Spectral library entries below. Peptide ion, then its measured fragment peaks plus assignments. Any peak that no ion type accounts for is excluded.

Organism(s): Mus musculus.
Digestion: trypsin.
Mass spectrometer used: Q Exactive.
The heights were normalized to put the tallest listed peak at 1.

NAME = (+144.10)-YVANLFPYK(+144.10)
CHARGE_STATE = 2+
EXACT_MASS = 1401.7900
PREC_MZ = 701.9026
mz	norm. int.	Ion
120.081	0.085	immonium F
136.076	0.094	immonium Y
145.108	0.352	whole tag
158.092	0.025	internal-AN-CO
186.087	0.049	internal-AN
200.140	0.028	internal-NL-CO
228.135	0.026	internal-NL
280.178	0.086	a1
285.156	0.039	internal-VAN
291.215	0.480	y1
299.171	0.054	internal-ANL
308.173	0.348	b1
379.246	0.040	a2
407.242	0.155	b2
454.278	0.198	y2
478.278	0.173	b3
533.321	0.046	y3-H2O
551.331	1.000	y3
564.326	0.044	a4
592.322	0.415	b4
677.410	0.041	a5
698.400	0.233	y4
705.406	0.192	b5
811.484	0.035	y5
852.470	0.027	b6
925.529	0.038	y6
996.565	0.054	y7
1095.635	0.024	y8
Match confidence: confident, 99%